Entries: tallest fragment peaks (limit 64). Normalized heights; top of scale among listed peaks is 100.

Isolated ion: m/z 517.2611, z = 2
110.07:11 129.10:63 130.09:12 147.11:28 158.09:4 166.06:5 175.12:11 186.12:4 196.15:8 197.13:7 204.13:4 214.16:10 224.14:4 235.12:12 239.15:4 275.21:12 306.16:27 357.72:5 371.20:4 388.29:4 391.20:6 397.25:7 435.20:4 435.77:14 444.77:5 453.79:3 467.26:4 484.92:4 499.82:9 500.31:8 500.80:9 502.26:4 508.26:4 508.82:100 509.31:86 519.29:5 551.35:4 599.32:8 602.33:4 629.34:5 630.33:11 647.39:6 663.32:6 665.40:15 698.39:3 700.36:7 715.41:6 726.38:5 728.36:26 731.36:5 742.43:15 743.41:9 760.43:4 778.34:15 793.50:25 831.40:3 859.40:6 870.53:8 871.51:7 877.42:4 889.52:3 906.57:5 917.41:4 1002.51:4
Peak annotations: [(306.16, "y_2"), (728.36, "b_6"), (778.34, "y_6"), (175.12, "y_1"), (599.32, "b_5"), (663.32, "y_5"), (859.40, "b_7"), (239.15, "b_2-NH3"), (158.09, "y_1-NH3"), (917.41, "y_7-NH3"), (435.20, "y_3"), (371.20, "b_3")]
Best match: VRDVEEMR, 99%
Formula: C41H72N14O15S; Calculated monoisotopic mass: 1032.5022 Da; Precursor mass error: +5.2 ppm; Explained intensity: 16%; Bond coverage: 5 of 7; Protein: Acetyltransferase (SAMN02745219_00380, A0A1M6BBU5); Observed mass: 1032.508 Da; Stretches of unproven order: V1-R2, V4-E5

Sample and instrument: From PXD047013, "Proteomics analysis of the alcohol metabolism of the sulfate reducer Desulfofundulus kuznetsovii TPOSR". This sample is of Desulfofundulus sp. TPOSR origin. Recorded for this sample: strain: TPOSR (DSM 110707); genome: GCF_011393055.1; material: cells; treatment: lactate (20 mM) as electron donor; time: mid-exponential phase. Protein digestion was performed with trypsin. Setup: Orbitrap Exploris 480, HCD.